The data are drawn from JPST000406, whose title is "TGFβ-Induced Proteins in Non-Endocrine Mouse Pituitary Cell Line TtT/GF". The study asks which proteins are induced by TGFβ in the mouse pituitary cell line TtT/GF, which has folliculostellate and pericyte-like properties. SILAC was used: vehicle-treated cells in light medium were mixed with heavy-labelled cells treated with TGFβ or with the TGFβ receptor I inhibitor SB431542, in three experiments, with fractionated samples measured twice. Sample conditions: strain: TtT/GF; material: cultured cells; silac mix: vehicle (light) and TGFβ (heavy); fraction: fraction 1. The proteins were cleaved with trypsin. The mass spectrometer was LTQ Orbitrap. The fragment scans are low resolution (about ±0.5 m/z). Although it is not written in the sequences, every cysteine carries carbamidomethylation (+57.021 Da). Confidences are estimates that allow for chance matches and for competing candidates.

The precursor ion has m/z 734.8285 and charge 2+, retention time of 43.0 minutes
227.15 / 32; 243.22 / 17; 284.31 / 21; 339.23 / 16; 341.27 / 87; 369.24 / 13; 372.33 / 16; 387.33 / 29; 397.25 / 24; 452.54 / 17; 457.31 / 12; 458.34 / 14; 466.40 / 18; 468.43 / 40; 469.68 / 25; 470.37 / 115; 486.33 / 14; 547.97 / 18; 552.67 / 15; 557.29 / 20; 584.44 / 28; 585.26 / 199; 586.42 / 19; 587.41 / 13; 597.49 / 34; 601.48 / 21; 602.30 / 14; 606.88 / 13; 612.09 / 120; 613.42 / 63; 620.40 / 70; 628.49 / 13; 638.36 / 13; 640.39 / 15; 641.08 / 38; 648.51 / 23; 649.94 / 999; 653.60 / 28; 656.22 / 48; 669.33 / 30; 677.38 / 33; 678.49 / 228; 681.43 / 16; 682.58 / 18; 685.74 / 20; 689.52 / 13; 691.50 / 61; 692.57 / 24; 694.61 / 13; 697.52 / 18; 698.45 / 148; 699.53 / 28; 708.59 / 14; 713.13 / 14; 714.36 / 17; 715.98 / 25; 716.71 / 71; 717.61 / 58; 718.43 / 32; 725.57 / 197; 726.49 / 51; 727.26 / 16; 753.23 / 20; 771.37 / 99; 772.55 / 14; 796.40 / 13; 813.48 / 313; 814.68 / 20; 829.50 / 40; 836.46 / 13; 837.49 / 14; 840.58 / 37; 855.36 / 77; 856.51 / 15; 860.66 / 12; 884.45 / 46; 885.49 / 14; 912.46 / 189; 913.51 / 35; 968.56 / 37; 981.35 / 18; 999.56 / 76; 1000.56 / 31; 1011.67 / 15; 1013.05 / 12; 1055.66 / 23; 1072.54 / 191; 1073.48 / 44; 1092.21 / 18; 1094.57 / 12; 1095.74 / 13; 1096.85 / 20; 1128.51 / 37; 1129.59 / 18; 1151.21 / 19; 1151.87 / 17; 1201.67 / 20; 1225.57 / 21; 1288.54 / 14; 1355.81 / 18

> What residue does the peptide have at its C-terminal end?
It is arginine (R).

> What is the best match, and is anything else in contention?
* IGPECVDIDECR[+6.0201] [99%]

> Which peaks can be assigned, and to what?
341.27 (y2) | 397.25 (b4) | 470.37 (y3) | 585.26 (y4) | 586.42 (y4 13C) | 601.48 (y9++) | 649.94 (y10++) | 678.49 (y11++) | 698.45 (y5) | 699.53 (y5 13C) | 725.57 (precursor-H2O++) | 771.37 (b7) | 772.55 (b7 13C) | 813.48 (y6) | 884.45 (b8) | 885.49 (b8 13C) | 912.46 (y7) | 913.51 (y7 13C) | 999.56 (b9) | 1000.56 (b9 13C) | 1072.54 (y8) | 1073.48 (y8 13C) | 1128.51 (b10) | 1129.59 (b10 13C)

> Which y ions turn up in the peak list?
y2, y3, y4, y5, y6, y7, y8, y9, y10 and y11.

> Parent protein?
EGF-containing fibulin-like extracellular matrix protein 2 (Efemp2, Q9WVJ9), residues 158 to 169.

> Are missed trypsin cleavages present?
Missed cleavages: none.

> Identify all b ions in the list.
b4, b7, b8, b9 and b10.